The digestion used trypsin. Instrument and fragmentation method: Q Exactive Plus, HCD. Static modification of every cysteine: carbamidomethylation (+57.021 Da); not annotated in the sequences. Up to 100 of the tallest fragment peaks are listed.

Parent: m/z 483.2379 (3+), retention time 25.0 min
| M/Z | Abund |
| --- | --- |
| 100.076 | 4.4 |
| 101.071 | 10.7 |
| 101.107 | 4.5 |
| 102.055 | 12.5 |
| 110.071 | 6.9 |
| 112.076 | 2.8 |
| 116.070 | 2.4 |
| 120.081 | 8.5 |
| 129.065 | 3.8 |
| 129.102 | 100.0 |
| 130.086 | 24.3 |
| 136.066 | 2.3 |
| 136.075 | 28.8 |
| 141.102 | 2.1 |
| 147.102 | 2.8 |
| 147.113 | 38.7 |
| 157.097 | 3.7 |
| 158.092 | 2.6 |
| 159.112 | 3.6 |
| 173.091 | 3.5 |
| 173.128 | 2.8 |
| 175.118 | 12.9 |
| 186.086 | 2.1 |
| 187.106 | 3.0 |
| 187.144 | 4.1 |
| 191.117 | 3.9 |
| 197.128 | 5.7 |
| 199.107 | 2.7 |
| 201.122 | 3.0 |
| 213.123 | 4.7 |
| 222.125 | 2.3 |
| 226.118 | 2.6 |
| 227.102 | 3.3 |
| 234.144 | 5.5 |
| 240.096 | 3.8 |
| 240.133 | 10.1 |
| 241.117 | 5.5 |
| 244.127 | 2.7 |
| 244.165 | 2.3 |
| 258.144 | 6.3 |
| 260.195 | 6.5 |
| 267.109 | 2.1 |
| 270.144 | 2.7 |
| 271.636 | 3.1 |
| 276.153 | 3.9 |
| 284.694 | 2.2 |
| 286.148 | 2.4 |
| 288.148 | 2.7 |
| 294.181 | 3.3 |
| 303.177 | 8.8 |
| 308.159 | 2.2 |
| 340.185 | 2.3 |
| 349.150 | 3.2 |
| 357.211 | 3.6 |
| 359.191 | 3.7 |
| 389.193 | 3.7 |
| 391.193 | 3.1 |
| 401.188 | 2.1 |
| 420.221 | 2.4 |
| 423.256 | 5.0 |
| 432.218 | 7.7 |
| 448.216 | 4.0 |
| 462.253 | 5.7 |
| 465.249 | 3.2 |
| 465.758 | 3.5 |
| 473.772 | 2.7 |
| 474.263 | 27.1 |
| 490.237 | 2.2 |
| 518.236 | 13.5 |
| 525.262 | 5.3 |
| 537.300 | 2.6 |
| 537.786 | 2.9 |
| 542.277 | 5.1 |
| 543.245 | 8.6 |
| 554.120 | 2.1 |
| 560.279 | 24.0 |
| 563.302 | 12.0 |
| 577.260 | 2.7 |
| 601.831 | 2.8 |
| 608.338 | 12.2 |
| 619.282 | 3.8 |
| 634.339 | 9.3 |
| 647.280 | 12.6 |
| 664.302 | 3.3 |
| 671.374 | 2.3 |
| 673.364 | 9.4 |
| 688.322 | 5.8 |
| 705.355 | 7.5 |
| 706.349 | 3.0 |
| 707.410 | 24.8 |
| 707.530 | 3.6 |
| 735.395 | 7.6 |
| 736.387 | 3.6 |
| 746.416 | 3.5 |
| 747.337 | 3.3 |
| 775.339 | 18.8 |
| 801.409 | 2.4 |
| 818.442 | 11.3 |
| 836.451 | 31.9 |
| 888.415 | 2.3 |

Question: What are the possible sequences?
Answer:
#1 RMTEEQIQEQR (0.99)

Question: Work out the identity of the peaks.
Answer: 175.118 y1; 303.177 y2; 432.218 y3; 560.279 y4; 673.364 y5; 801.409 y6; 288.148 b2; 389.193 b3; 518.236 b4; 647.280 b5; 775.339 b6; 888.415 b7; 158.092 y1-NH3; 286.148 y2-NH3; 543.245 y4-NH3; 271.636 y4-H2O²⁺; 136.066 b2-NH3²⁺; 619.282 a5; 747.337 a6; 101.071 imm. Q; 102.055 imm. E
Apparently also in the isolation window: KEVANYLK (2+), giving 147.113 y1; 258.144 b2; 260.195 y2; 357.211 b3; 423.256 y3; 537.300 y4; 608.338 y5; 705.355 b6; 707.410 y6; 818.442 b7; 836.451 y7